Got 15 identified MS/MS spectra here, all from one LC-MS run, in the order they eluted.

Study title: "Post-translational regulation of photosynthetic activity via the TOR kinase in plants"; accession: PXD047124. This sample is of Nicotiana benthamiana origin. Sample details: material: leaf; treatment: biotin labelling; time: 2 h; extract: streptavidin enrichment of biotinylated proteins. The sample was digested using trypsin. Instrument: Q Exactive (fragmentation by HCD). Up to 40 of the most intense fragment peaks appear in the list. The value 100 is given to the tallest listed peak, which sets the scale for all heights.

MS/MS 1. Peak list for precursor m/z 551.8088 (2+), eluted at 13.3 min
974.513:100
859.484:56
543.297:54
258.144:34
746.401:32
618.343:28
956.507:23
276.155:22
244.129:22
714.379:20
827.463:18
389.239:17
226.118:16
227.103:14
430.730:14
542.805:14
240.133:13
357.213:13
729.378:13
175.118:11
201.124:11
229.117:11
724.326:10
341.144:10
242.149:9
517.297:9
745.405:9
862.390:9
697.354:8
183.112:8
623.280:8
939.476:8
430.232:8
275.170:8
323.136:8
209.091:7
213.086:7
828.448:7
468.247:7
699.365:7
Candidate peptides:
1) KDIQTQLEK (confidence 99%)
Marked peaks:
974.513:100 [y8+]
859.484:56 [y7+]
543.297:54 [precursor-NH3++]
258.144:34 [y2-H2O+]
746.401:32 [y6+]
618.343:28 [y5+]
956.507:23 [b8+]
276.155:22 [y2+]
244.129:22 [b2+]
714.379:20 [b6+]
827.463:18 [b7+]
389.239:17 [y3+]
226.118:16 [b2-H2O+]
227.103:14 [b2-NH3+]
430.730:14 [?]
542.805:14 [precursor-H2O++]
240.133:13 [?]
357.213:13 [b3+]
729.378:13 [y6-NH3+]
175.118:11 [?]
201.124:11 [internal-DI-CO]
229.117:11 [internal-DI]
724.326:10 [?]
341.144:10 [?]
242.149:9 [internal-IQ]
517.297:9 [y4+]
745.405:9 [?]
862.390:9 [?]
697.354:8 [b6-NH3+]
183.112:8 [?]
623.280:8 [?]
939.476:8 [b8-NH3+]
430.232:8 [?]
275.170:8 [?]
323.136:8 [?]
209.091:7 [?]
213.086:7 [?]
828.448:7 [?]
468.247:7 [b4-NH3+]
699.365:7 [?]

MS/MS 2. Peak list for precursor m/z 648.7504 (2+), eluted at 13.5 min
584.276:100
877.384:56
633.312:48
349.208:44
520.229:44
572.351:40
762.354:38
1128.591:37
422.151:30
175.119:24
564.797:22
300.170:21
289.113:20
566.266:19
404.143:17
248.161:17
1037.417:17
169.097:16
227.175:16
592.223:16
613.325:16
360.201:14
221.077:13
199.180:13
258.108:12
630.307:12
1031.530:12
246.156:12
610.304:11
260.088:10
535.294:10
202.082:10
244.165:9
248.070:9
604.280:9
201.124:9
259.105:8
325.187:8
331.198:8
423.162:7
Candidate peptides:
1) GDSC[+57.0215]DELC[+57.0215]NAR (confidence 99%)
Marked peaks:
584.276:100 [?]
877.384:56 [y7+]
633.312:48 [y5+]
349.208:44 [?]
520.229:44 [y4+]
572.351:40 [?]
762.354:38 [y6+]
1128.591:37 [?]
422.151:30 [?]
175.119:24 [y1+]
564.797:22 [?]
300.170:21 [?]
289.113:20 [?]
566.266:19 [?]
404.143:17 [?]
248.161:17 [?]
1037.417:17 [y8+]
169.097:16 [?]
227.175:16 [?]
592.223:16 [?]
613.325:16 [?]
360.201:14 [y3+]
221.077:13 [?]
199.180:13 [?]
258.108:12 [?]
630.307:12 [?]
1031.530:12 [?]
246.156:12 [y2+]
610.304:11 [?]
260.088:10 [b3+]
535.294:10 [?]
202.082:10 [?]
244.165:9 [?]
248.070:9 [?]
604.280:9 [?]
201.124:9 [?]
259.105:8 [?]
325.187:8 [?]
331.198:8 [?]
423.162:7 [?]

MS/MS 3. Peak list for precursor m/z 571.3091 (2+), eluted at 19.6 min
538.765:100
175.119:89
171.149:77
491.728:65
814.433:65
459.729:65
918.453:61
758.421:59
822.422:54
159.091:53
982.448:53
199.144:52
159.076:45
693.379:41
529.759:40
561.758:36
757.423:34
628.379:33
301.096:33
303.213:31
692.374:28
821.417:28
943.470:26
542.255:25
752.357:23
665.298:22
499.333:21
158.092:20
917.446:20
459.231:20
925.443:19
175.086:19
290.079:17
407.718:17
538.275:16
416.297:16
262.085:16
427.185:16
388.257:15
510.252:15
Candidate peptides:
1) VVEPDDVIQK (confidence 90%)
Marked peaks:
538.765:100 [?]
175.119:89 [?]
171.149:77 [a2+]
491.728:65 [?]
814.433:65 [y7+]
459.729:65 [?]
918.453:61 [?]
758.421:59 [?]
822.422:54 [?]
159.091:53 [?]
982.448:53 [?]
199.144:52 [b2+]
159.076:45 [?]
693.379:41 [?]
529.759:40 [?]
561.758:36 [?]
757.423:34 [?]
628.379:33 [?]
301.096:33 [?]
303.213:31 [?]
692.374:28 [?]
821.417:28 [?]
943.470:26 [y8+]
542.255:25 [?]
752.357:23 [?]
665.298:22 [?]
499.333:21 [?]
158.092:20 [?]
917.446:20 [?]
459.231:20 [?]
925.443:19 [?]
175.086:19 [?]
290.079:17 [?]
407.718:17 [y7++]
538.275:16 [?]
416.297:16 [?]
262.085:16 [?]
427.185:16 [?]
388.257:15 [y3+]
510.252:15 [?]

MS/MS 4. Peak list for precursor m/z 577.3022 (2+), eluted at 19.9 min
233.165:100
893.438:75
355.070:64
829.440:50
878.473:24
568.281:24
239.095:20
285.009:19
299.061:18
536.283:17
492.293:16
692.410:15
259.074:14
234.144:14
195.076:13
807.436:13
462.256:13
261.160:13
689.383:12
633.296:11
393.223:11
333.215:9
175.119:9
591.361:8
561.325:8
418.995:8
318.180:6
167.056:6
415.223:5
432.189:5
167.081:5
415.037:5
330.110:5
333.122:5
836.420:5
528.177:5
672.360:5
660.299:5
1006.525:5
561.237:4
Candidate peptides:
1) FIGM[+15.9949]QVEVSK (confidence 99%)
Marked peaks:
233.165:100 [a2+]
893.438:75 [y8+]
355.070:64 [?]
829.440:50 [y8-CH4SO+]
878.473:24 [?]
568.281:24 [?]
239.095:20 [?]
285.009:19 [?]
299.061:18 [?]
536.283:17 [?]
492.293:16 [?]
692.410:15 [?]
259.074:14 [?]
234.144:14 [y2+]
195.076:13 [?]
807.436:13 [?]
462.256:13 [y4+]
261.160:13 [b2+]
689.383:12 [y6+]
633.296:11 [?]
393.223:11 [?]
333.215:9 [y3+]
175.119:9 [?]
591.361:8 [?]
561.325:8 [y5+]
418.995:8 [?]
318.180:6 [b3+]
167.056:6 [?]
415.223:5 [?]
432.189:5 [internal-GM[+15.9949]QV]
167.081:5 [?]
415.037:5 [?]
330.110:5 [?]
333.122:5 [internal-GM[+15.9949]Q]
836.420:5 [y7+]
528.177:5 [?]
672.360:5 [y6-NH3+]
660.299:5 [?]
1006.525:5 [y9+]
561.237:4 [?]

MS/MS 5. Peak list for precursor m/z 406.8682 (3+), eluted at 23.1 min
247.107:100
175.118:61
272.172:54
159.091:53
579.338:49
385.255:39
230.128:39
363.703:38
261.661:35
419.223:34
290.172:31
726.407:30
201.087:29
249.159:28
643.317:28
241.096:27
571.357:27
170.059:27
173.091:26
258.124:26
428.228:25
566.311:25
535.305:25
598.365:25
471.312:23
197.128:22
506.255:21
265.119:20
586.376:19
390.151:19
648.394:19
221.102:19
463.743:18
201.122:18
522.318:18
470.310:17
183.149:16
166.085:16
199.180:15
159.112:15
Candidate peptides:
1) EYAEFGHLPR (confidence 99%)
Marked peaks:
247.107:100 [?]
175.118:61 [y1+]
272.172:54 [y2+]
159.091:53 [?]
579.338:49 [y5+]
385.255:39 [y3+]
230.128:39 [?]
363.703:38 [y6++]
261.661:35 [y4++]
419.223:34 [y7-H2O++]
290.172:31 [y5++]
726.407:30 [y6+]
201.087:29 [?]
249.159:28 [?]
643.317:28 [?]
241.096:27 [?]
571.357:27 [?]
170.059:27 [?]
173.091:26 [?]
258.124:26 [?]
428.228:25 [y7++]
566.311:25 [?]
535.305:25 [?]
598.365:25 [?]
471.312:23 [?]
197.128:22 [?]
506.255:21 [?]
265.119:20 [a2+]
586.376:19 [?]
390.151:19 [?]
648.394:19 [?]
221.102:19 [?]
463.743:18 [y8++]
201.122:18 [?]
522.318:18 [y4+]
470.310:17 [?]
183.149:16 [?]
166.085:16 [?]
199.180:15 [?]
159.112:15 [?]

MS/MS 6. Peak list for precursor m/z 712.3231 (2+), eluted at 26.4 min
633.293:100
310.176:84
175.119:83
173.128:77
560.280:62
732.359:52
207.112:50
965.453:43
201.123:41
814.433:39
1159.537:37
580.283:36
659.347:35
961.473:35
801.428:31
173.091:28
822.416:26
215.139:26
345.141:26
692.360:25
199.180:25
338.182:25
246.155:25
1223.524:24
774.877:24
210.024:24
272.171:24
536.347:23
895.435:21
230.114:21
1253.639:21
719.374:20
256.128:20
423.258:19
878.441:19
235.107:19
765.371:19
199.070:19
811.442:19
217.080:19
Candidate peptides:
1) VTDM[+15.9949]M[+15.9949]YDLIYK (confidence 90%)
Marked peaks:
633.293:100 [?]
310.176:84 [y2+]
175.119:83 [?]
173.128:77 [a2+]
560.280:62 [?]
732.359:52 [?]
207.112:50 [?]
965.453:43 [?]
201.123:41 [b2+]
814.433:39 [y6+]
1159.537:37 [y9-CH4SO+]
580.283:36 [?]
659.347:35 [?]
961.473:35 [y7+]
801.428:31 [?]
173.091:28 [?]
822.416:26 [?]
215.139:26 [?]
345.141:26 [?]
692.360:25 [?]
199.180:25 [?]
338.182:25 [?]
246.155:25 [?]
1223.524:24 [y9+]
774.877:24 [?]
210.024:24 [?]
272.171:24 [?]
536.347:23 [y4+]
895.435:21 [?]
230.114:21 [?]
1253.639:21 [?]
719.374:20 [?]
256.128:20 [?]
423.258:19 [y3+]
878.441:19 [?]
235.107:19 [?]
765.371:19 [?]
199.070:19 [?]
811.442:19 [?]
217.080:19 [?]

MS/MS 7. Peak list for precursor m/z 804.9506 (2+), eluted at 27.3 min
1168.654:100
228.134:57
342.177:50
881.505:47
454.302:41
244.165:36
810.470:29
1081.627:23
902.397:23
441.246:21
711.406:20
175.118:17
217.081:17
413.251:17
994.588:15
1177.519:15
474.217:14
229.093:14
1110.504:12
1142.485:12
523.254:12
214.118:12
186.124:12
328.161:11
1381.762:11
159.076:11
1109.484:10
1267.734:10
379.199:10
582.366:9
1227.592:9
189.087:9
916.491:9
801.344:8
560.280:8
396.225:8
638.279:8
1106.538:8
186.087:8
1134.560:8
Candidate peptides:
1) LNNVSSLAVEQPLPK (confidence 99%)
Marked peaks:
1168.654:100 [y11+]
228.134:57 [b2+]
342.177:50 [b3+]
881.505:47 [y8+]
454.302:41 [y4+]
244.165:36 [y2+]
810.470:29 [y7+]
1081.627:23 [y10+]
902.397:23 [?]
441.246:21 [b4+]
711.406:20 [y6+]
175.118:17 [?]
217.081:17 [?]
413.251:17 [a4+]
994.588:15 [y9+]
1177.519:15 [?]
474.217:14 [?]
229.093:14 [internal-NN]
1110.504:12 [?]
1142.485:12 [?]
523.254:12 [?]
214.118:12 [internal-NV]
186.124:12 [internal-NV-CO]
328.161:11 [internal-NNV]
1381.762:11 [y13+]
159.076:11 [?]
1109.484:10 [?]
1267.734:10 [y12+]
379.199:10 [?]
582.366:9 [y5+]
1227.592:9 [?]
189.087:9 [?]
916.491:9 [?]
801.344:8 [?]
560.280:8 [?]
396.225:8 [?]
638.279:8 [?]
1106.538:8 [?]
186.087:8 [?]
1134.560:8 [?]

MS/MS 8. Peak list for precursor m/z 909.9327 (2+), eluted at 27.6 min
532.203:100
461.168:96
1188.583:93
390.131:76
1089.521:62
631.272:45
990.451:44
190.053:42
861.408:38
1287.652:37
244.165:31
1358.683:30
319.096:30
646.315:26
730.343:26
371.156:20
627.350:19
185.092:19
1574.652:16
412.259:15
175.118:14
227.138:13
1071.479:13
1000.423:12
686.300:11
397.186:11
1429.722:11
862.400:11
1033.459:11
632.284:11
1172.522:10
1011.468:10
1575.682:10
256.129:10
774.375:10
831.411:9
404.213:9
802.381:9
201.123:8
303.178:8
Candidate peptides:
1) [+42.0106]-M[+15.9949]EAAAVVVESQNQQEK (confidence 99%)
Marked peaks:
532.203:100 [b5+]
461.168:96 [b4+]
1188.583:93 [y10+]
390.131:76 [b3+]
1089.521:62 [y9+]
631.272:45 [b6+]
990.451:44 [y8+]
190.053:42 [b1+]
861.408:38 [y7+]
1287.652:37 [y11+]
244.165:31 [?]
1358.683:30 [y12+]
319.096:30 [b2+]
646.315:26 [y5+]
730.343:26 [b7+]
371.156:20 [?]
627.350:19 [?]
185.092:19 [?]
1574.652:16 [?]
412.259:15 [?]
175.118:14 [?]
227.138:13 [?]
1071.479:13 [?]
1000.423:12 [?]
686.300:11 [?]
397.186:11 [?]
1429.722:11 [y13+]
862.400:11 [?]
1033.459:11 [?]
632.284:11 [?]
1172.522:10 [?]
1011.468:10 [?]
1575.682:10 [?]
256.129:10 [?]
774.375:10 [y6+]
831.411:9 [?]
404.213:9 [y3+]
802.381:9 [?]
201.123:8 [?]
303.178:8 [?]

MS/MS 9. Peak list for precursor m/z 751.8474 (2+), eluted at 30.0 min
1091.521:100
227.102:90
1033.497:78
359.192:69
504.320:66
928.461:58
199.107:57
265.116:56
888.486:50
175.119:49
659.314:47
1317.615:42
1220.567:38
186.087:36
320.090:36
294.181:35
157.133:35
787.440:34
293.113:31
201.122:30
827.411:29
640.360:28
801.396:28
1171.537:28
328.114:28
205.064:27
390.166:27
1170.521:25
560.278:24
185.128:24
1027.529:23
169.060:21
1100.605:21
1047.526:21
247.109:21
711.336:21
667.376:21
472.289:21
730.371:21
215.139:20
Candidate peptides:
1) ANPEYTC[+57.0215]YPIFK (confidence 90%)
Marked peaks:
1091.521:100 [y8+]
227.102:90 [?]
1033.497:78 [?]
359.192:69 [?]
504.320:66 [y4+]
928.461:58 [y7+]
199.107:57 [?]
265.116:56 [?]
888.486:50 [?]
175.119:49 [?]
659.314:47 [y10++]
1317.615:42 [y10+]
1220.567:38 [y9+]
186.087:36 [b2+]
320.090:36 [?]
294.181:35 [y2+]
157.133:35 [?]
787.440:34 [?]
293.113:31 [?]
201.122:30 [?]
827.411:29 [y6+]
640.360:28 [?]
801.396:28 [?]
1171.537:28 [?]
328.114:28 [?]
205.064:27 [?]
390.166:27 [internal-PEY]
1170.521:25 [?]
560.278:24 [?]
185.128:24 [?]
1027.529:23 [?]
169.060:21 [b2-NH3+]
1100.605:21 [?]
1047.526:21 [?]
247.109:21 [?]
711.336:21 [?]
667.376:21 [y5+]
472.289:21 [?]
730.371:21 [?]
215.139:20 [?]

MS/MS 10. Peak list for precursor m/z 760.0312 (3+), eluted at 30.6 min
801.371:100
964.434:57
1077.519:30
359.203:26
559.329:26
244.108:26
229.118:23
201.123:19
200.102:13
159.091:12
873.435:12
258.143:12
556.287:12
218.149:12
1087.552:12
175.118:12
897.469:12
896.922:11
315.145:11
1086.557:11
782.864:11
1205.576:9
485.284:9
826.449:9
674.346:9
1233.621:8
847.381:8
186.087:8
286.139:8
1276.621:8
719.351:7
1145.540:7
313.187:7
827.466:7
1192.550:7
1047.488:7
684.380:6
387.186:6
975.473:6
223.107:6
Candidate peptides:
1) VETGVVEGDTVSMHYDPMIAK (confidence 90%)
Marked peaks:
801.371:100 [?]
964.434:57 [?]
1077.519:30 [?]
359.203:26 [?]
559.329:26 [y5+]
244.108:26 [?]
229.118:23 [b2+]
201.123:19 [a2+]
200.102:13 [?]
159.091:12 [?]
873.435:12 [?]
258.143:12 [internal-TGV]
556.287:12 [?]
218.149:12 [y2+]
1087.552:12 [?]
175.118:12 [?]
897.469:12 [?]
896.922:11 [y16++]
315.145:11 [?]
1086.557:11 [?]
782.864:11 [y14++]
1205.576:9 [?]
485.284:9 [?]
826.449:9 [?]
674.346:9 [y6+]
1233.621:8 [?]
847.381:8 [y15++]
186.087:8 [?]
286.139:8 [internal-VEG]
1276.621:8 [?]
719.351:7 [?]
1145.540:7 [?]
313.187:7 [?]
827.466:7 [?]
1192.550:7 [y10+]
1047.488:7 [?]
684.380:6 [?]
387.186:6 [b4+]
975.473:6 [?]
223.107:6 [?]

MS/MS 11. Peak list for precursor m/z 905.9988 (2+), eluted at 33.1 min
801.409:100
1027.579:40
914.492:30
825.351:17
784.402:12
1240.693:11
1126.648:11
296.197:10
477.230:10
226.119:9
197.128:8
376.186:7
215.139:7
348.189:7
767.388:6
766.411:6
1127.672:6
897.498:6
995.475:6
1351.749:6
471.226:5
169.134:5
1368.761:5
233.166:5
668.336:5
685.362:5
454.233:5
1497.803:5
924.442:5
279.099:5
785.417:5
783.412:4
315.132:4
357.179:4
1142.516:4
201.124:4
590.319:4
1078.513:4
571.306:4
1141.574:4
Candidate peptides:
1) LTVEQNIIIPNVENSK (confidence 90%)
Marked peaks:
801.409:100 [?]
1027.579:40 [?]
914.492:30 [?]
825.351:17 [?]
784.402:12 [?]
1240.693:11 [y11+]
1126.648:11 [y10+]
296.197:10 [b3-H2O+]
477.230:10 [y4+]
226.119:9 [?]
197.128:8 [b2-H2O+]
376.186:7 [?]
215.139:7 [b2+]
348.189:7 [y3+]
767.388:6 [?]
766.411:6 [?]
1127.672:6 [?]
897.498:6 [precursor-NH3++]
995.475:6 [?]
1351.749:6 [?]
471.226:5 [?]
169.134:5 [?]
1368.761:5 [y12+]
233.166:5 [?]
668.336:5 [b6-NH3+]
685.362:5 [b6+]
454.233:5 [?]
1497.803:5 [y13+]
924.442:5 [?]
279.099:5 [?]
785.417:5 [?]
783.412:4 [?]
315.132:4 [?]
357.179:4 [internal-VEQ]
1142.516:4 [?]
201.124:4 [?]
590.319:4 [?]
1078.513:4 [?]
571.306:4 [b5+]
1141.574:4 [?]

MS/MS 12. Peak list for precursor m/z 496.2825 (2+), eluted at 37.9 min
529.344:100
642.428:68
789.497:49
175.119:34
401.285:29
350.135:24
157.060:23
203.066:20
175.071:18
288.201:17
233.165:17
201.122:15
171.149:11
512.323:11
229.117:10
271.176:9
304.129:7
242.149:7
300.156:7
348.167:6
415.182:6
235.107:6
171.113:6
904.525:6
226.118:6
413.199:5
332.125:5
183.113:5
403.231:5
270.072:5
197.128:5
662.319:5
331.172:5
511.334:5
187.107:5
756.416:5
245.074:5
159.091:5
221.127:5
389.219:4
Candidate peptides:
1) SDFLQLLR (confidence 99%)
Marked peaks:
529.344:100 [y4+]
642.428:68 [y5+]
789.497:49 [y6+]
175.119:34 [y1+]
401.285:29 [y3+]
350.135:24 [b3+]
157.060:23 [?]
203.066:20 [b2+]
175.071:18 [a2+]
288.201:17 [y2+]
233.165:17 [?]
201.122:15 [?]
171.149:11 [?]
512.323:11 [y4-NH3+]
229.117:10 [?]
271.176:9 [y2-NH3+]
304.129:7 [?]
242.149:7 [internal-LQ]
300.156:7 [?]
348.167:6 [?]
415.182:6 [?]
235.107:6 [?]
171.113:6 [?]
904.525:6 [y7+]
226.118:6 [?]
413.199:5 [?]
332.125:5 [b3-H2O+]
183.113:5 [?]
403.231:5 [?]
270.072:5 [?]
197.128:5 [?]
662.319:5 [?]
331.172:5 [?]
511.334:5 [y4-H2O+]
187.107:5 [?]
756.416:5 [?]
245.074:5 [?]
159.091:5 [?]
221.127:5 [?]
389.219:4 [internal-FLQ]

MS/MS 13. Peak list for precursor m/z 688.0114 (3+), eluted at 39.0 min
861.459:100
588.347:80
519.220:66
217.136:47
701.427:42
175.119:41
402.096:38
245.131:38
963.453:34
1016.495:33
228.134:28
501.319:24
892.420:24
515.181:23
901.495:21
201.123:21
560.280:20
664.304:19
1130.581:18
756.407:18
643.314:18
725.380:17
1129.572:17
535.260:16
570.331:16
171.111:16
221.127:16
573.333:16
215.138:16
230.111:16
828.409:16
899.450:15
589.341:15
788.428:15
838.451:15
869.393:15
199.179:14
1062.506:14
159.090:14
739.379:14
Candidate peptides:
1) VAVEGQSESIVADIENM[+15.9949]VR (confidence 90%)
Marked peaks:
861.459:100 [?]
588.347:80 [?]
519.220:66 [?]
217.136:47 [?]
701.427:42 [?]
175.119:41 [y1+]
402.096:38 [?]
245.131:38 [?]
963.453:34 [y8+]
1016.495:33 [?]
228.134:28 [?]
501.319:24 [?]
892.420:24 [y7+]
515.181:23 [?]
901.495:21 [?]
201.123:21 [?]
560.280:20 [?]
664.304:19 [y5+]
1130.581:18 [?]
756.407:18 [?]
643.314:18 [?]
725.380:17 [?]
1129.572:17 [?]
535.260:16 [y4+]
570.331:16 [?]
171.111:16 [b2+]
221.127:16 [?]
573.333:16 [?]
215.138:16 [?]
230.111:16 [?]
828.409:16 [?]
899.450:15 [y8-CH4SO+]
589.341:15 [?]
788.428:15 [?]
838.451:15 [?]
869.393:15 [b9-H2O+]
199.179:14 [?]
1062.506:14 [y9+]
159.090:14 [?]
739.379:14 [?]

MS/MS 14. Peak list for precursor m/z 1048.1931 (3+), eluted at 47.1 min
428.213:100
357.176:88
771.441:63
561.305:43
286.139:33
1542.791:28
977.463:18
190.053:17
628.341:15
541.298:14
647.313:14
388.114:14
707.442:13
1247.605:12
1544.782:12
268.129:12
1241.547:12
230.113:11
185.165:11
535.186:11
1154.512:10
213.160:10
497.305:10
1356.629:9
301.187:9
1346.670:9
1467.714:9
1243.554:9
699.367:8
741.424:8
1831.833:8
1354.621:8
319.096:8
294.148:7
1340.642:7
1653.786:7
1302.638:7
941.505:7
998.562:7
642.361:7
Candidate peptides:
1) [+42.0106]-ATAAAIPTTTVQALENDM[+15.9949]ATDGAVPLPAVM[+15.9949]K (confidence 90%)
Marked peaks:
428.213:100 [b5+]
357.176:88 [b4+]
771.441:63 [y7+]
561.305:43 [y5+]
286.139:33 [b3+]
1542.791:28 [?]
977.463:18 [?]
190.053:17 [?]
628.341:15 [?]
541.298:14 [b6+]
647.313:14 [?]
388.114:14 [?]
707.442:13 [y7-CH4SO+]
1247.605:12 [?]
1544.782:12 [?]
268.129:12 [b3-H2O+]
1241.547:12 [?]
230.113:11 [?]
185.165:11 [?]
535.186:11 [?]
1154.512:10 [?]
213.160:10 [?]
497.305:10 [y5-CH4SO+]
1356.629:9 [?]
301.187:9 [?]
1346.670:9 [?]
1467.714:9 [?]
1243.554:9 [?]
699.367:8 [?]
741.424:8 [?]
1831.833:8 [?]
1354.621:8 [?]
319.096:8 [?]
294.148:7 [y2+]
1340.642:7 [?]
1653.786:7 [?]
1302.638:7 [?]
941.505:7 [?]
998.562:7 [y10+]
642.361:7 [?]

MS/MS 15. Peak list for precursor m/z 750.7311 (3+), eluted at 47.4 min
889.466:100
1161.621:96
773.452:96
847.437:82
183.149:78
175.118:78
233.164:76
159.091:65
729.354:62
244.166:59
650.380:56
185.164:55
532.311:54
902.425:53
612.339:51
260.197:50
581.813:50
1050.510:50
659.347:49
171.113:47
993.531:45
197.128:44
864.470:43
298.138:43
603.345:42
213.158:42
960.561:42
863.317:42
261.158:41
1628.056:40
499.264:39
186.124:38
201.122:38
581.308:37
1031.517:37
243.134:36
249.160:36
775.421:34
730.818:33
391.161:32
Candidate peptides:
1) FTHILYNLSPAELYEQAIK (confidence 90%)
Marked peaks:
889.466:100 [b7+]
1161.621:96 [y10+]
773.452:96 [?]
847.437:82 [?]
183.149:78 [?]
175.118:78 [?]
233.164:76 [?]
159.091:65 [?]
729.354:62 [?]
244.166:59 [?]
650.380:56 [?]
185.164:55 [?]
532.311:54 [?]
902.425:53 [?]
612.339:51 [b5+]
260.197:50 [y2+]
581.813:50 [y10++ iso1]
1050.510:50 [?]
659.347:49 [?]
171.113:47 [?]
993.531:45 [y8+]
197.128:44 [?]
864.470:43 [y7+]
298.138:43 [internal-PAE]
603.345:42 [?]
213.158:42 [?]
960.561:42 [?]
863.317:42 [?]
261.158:41 [?]
1628.056:40 [?]
499.264:39 [b4+]
186.124:38 [?]
201.122:38 [?]
581.308:37 [y10++]
1031.517:37 [?]
243.134:36 [?]
249.160:36 [?]
775.421:34 [b6+]
730.818:33 [?]
391.161:32 [?]